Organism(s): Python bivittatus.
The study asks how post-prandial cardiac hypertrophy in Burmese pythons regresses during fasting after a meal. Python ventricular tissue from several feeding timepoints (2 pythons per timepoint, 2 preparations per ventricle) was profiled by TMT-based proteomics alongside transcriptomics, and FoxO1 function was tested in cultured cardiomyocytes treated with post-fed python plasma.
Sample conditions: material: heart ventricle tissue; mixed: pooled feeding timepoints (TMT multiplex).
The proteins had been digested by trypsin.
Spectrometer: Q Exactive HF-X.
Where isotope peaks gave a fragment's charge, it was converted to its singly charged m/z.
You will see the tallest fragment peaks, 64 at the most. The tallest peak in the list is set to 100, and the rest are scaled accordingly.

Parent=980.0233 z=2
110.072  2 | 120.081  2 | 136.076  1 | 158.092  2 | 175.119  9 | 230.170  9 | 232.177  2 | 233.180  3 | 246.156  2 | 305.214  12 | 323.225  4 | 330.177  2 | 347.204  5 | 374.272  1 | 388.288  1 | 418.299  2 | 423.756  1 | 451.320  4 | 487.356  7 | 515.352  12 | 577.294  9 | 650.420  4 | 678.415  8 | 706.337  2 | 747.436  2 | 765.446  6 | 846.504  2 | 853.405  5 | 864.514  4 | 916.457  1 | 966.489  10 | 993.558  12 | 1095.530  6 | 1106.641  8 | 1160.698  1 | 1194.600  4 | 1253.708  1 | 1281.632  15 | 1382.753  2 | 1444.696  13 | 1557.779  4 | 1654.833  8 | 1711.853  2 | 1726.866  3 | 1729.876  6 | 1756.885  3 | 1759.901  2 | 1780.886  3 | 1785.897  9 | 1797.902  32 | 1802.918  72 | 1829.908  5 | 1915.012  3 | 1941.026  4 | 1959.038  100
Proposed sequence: [TMTpro]-PLYSVEIFETETAR
Conf.: 99%
Other candidates: n/a
Modified residues: a TMTpro tag on the N-terminus | Molecular formula: C83[13C]7H140N18[15N]2O28 | Error: -0.1 ppm | Bond coverage: 12 of 13 | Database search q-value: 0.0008 | Residues whose order the peaks leave open: T10-E11
Fragment annotation: 120.081 = imm F, 136.076 = imm Y, 158.092 = y1-NH3, 175.119 = y1, 246.156 = y2, 305.214 = cleaved tag, 330.177 = y3-NH3, 347.204 = y3, 374.272 = a1, 487.356 = a2, 515.352 = b2, 577.294 = y5, 650.420 = a3, 678.415 = b3, 706.337 = y6, 747.436 = b4-H2O, 765.446 = b4, 846.504 = b5-H2O, 853.405 = y7, 864.514 = b5, 966.489 = y8, 993.558 = b6, 1095.530 = y9, 1106.641 = b7, 1194.600 = y10, 1253.708 = b8, 1281.632 = y11, 1382.753 = b9, 1444.696 = y12, 1557.779 = y13, 1959.038 = precursor